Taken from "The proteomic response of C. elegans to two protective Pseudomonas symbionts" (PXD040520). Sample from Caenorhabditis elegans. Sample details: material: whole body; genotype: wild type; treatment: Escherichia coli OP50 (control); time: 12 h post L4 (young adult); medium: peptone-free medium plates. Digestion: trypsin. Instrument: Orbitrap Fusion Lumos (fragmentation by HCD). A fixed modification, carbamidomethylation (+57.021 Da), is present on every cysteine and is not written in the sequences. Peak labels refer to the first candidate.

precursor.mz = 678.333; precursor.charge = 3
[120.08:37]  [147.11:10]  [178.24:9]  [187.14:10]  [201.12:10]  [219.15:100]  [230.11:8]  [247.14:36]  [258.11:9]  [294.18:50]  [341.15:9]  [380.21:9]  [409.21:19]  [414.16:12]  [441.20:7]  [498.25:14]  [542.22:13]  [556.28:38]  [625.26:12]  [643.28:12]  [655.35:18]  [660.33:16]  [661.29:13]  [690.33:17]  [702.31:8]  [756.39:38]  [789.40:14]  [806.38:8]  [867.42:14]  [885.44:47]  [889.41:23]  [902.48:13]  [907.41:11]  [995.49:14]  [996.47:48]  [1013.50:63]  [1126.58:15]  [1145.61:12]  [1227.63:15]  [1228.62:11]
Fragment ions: 120.08 -> immonium F; 147.11 -> y1; 201.12 -> TV internal; 219.15 -> a2; 230.11 -> TQ internal; 247.14 -> b2; 258.11 -> QE internal; 294.18 -> y2; 409.21 -> y3; 498.25 -> y8-H2O^2; 556.28 -> y4; 655.35 -> y5; 756.39 -> y6; 806.38 -> b8; 885.44 -> y7; 889.41 -> b9-H2O; 907.41 -> b9; 995.49 -> y8-H2O; 996.47 -> y8-NH3; 1013.50 -> y8; 1126.58 -> y9; 1227.63 -> y10
Candidate: FVSADGTQTIQETVFDFK
Probability correct: 0.99
Competing matches: none close
Explained intensity: 75% | Bond coverage: 11 of 17 | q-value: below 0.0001 | Taxon: Caenorhabditis elegans